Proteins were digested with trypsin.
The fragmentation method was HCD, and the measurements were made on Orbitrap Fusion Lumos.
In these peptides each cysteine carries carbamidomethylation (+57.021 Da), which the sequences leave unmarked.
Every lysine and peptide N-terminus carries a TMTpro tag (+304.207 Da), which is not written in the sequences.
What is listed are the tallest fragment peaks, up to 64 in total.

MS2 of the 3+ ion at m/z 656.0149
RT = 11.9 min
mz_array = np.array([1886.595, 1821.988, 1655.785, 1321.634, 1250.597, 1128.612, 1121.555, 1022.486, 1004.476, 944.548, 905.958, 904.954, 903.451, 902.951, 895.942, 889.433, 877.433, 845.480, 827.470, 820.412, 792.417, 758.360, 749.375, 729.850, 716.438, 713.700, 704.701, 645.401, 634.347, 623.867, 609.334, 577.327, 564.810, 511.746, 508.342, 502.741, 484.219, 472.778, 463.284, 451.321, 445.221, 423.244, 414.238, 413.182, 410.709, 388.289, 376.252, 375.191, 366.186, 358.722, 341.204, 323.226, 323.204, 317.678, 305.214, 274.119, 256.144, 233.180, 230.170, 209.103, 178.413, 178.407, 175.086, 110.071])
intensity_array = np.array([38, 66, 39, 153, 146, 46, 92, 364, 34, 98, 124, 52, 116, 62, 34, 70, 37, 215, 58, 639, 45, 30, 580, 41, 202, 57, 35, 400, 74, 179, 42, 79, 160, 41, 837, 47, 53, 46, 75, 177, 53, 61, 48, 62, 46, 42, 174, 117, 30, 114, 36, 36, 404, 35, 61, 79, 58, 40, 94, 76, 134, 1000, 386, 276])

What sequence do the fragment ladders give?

The precursor's neutral mass is 1965.023 Da, given m/z 656.0149 and charge 3+.

y series (read from the C-terminus; start 19.018, water plus a proton):
y1 451.321: +432.303 = K(+304.21)
y2 508.342: +57.021 = G
y3 645.401: +137.059 = H
y4 716.438: +71.037 = A
y5 845.480: +129.042 = E
y6 944.548: +99.068 = V
From the end of the y ladder to the whole peptide (MH+): 1021.48 = an unread stretch

The b series is read from the N-terminus and starts from a proton (1.007):
b1 376.252: +375.245 = A with the terminal +304.21
b2 463.284: +87.032 = S
b3 577.327: +114.043 = N
b4 634.347: +57.020 = G
b5 749.375: +115.028 = D
b6 820.412: +71.037 = A
b(n) 1022.486: +202.074 = a gap consistent with A + M, or D + S
b(n) 1121.555: +99.069 = V
b(n) 1250.597: +129.042 = E
b(n) 1321.634: +71.037 = A
Interval from the last b ion to the full peptide (MH+ less H2O): 626.39 = an unread stretch

These steps get as far as ASNGDA<202.074>VEAHGK, leaving the gaps open.

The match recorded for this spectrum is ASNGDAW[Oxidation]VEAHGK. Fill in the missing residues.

202.074 Da is W[Oxidation], whose residues add up to 202.074.
The peptide's calculated mass is 1965.020 Da.

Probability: 90%
Fragment ions: 110.071 = imm H; 209.103 = internal AH; 274.119 = internal AW[Oxidation]; 305.214 = whole tag; 323.204 = y3^2; 358.722 = y4^2; 376.252 = b1; 414.238 = y5-H2O^2; 423.244 = y5^2; 451.321 = y1; 463.284 = b2; 472.778 = y6^2; 508.342 = y2; 564.810 = y7-H2O^2; 577.327 = b3; 609.334 = y8^2; 634.347 = b4; 645.401 = y3; 716.438 = y4; 729.850 = b11^2; 749.375 = b5; 758.360 = b12^2; 792.417 = a6; 820.412 = b6; 827.470 = y5-H2O; 845.480 = y5; 944.548 = y6; 1004.476 = b7-H2O; 1022.486 = b7; 1121.555 = b8; 1128.612 = y7-H2O; 1250.597 = b9; 1321.634 = b10